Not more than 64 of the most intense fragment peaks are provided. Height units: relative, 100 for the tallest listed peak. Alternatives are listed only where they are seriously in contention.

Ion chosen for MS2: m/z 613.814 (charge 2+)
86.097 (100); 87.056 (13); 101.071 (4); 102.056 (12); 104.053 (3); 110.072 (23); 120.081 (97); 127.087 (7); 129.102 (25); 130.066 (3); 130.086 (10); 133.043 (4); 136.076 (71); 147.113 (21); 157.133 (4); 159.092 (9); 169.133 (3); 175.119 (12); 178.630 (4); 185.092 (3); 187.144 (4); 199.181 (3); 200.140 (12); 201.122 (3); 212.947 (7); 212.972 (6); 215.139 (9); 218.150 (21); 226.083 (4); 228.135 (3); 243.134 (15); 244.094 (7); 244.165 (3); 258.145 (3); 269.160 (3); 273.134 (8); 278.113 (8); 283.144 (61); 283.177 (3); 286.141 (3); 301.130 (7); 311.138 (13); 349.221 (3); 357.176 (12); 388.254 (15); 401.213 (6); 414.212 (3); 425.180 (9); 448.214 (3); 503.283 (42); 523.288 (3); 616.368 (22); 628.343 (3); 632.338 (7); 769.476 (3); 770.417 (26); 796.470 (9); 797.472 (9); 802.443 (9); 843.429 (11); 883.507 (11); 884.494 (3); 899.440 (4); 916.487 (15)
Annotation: 86.097 [imm(L/I)]; 87.056 [imm(N)]; 120.081 [imm(F)]; 129.102 [y1-H2O]; 130.086 [y1-NH3]; 136.076 [imm(Y)]; 147.113 [y1]; 159.092 [imm(W)]; 200.140 [y2-H2O]; 201.122 [y2-NH3]; 218.150 [y2]; 273.134 [int(NW-CO)]; 278.113 [int(YN)]; 283.144 [a2]; 286.141 [int(IN[Deamidated]G)]; 301.130 [int(NW)]; 311.138 [b2]; 357.176 [int(N[Deamidated]GIA)]; 388.254 [y4]; 414.212 [int(NWI)]; 425.180 [b3]; 503.283 [y5]; 616.368 [y6]; 802.443 [y7]; 916.487 [y8]
Sequence: FYNWIN[Deamidated]GIAK (99%)
PTMs: deamidation on N6
Molecular formula: C60H83N13O15
Theoretical neutral mass: 1225.6132 Da
Cleavages seen: 7 of 9
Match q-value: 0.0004
Protein match: Peptidase S1 domain-containing protein (DPMN_016814, A0A9D4NFA6)
Protein's organism: Dreissena polymorpha
Residues whose order the peaks leave open: F1-Y2, G7-I8

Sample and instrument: Sample species: Dreissena polymorpha. Digestion enzyme: trypsin. Instrument of acquisition: Q Exactive HF.